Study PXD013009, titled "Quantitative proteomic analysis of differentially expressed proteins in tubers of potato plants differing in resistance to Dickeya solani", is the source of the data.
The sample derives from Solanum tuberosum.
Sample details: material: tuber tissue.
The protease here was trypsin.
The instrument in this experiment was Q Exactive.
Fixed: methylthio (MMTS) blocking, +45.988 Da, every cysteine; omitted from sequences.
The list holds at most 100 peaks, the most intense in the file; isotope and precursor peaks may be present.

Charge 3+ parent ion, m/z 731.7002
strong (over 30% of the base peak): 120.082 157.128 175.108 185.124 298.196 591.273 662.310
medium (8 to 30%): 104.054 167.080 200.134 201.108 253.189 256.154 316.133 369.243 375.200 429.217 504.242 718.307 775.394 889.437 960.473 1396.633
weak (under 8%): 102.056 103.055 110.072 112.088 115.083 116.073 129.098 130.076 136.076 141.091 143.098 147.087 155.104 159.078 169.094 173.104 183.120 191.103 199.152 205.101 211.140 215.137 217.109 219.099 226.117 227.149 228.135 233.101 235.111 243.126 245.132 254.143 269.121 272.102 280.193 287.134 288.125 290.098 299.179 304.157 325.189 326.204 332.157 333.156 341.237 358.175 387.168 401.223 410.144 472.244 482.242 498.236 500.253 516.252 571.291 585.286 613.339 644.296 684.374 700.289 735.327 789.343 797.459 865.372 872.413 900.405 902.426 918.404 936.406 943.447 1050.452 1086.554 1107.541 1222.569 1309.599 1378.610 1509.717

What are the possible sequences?
AIIAPSMLSSDFANLASEAER
ID confidence: confident, 99%
Close rivals: none

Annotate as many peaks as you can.
- y6, 662.310
- imm F, 120.082
- y5, 591.273
- y8, 889.437
- internal PSM, 316.133
- y7, 775.394
- y3, 375.200
- y9, 960.473
- imm M, 104.054
- internal PSML, 429.217
- y4, 504.242
- y13, 1396.633
- y2, 304.157
- y10, 1107.541
- b7, 684.374
- y8-NH3, 872.413
- y6-H2O, 644.296
- y12, 1309.599
- internal SSD, 290.098
- y9-NH3, 943.447
- y2-NH3, 287.134
- y3-NH3, 358.175
- imm E, 102.056
- internal PSMLS, 516.252
- b11, 1086.554
- y11, 1222.569
- internal APSM, 387.168
- b8, 797.459
- internal FAN, 333.156
- y14, 1509.717
- y13-H2O, 1378.610
- imm R-NH3, 112.088

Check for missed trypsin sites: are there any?
Zero.

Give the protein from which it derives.
ribulose-phosphate 3-epimerase (KY290_024223, A0ABQ7US54), residues 395 to 415.

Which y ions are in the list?
y2, y3, y4, y5, y6, y7, y8, y9, y10, y11, y12, y13 and y14.

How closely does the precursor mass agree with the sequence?
Using the theoretical m/z of 731.7001, one obtains an error of +0.2 ppm.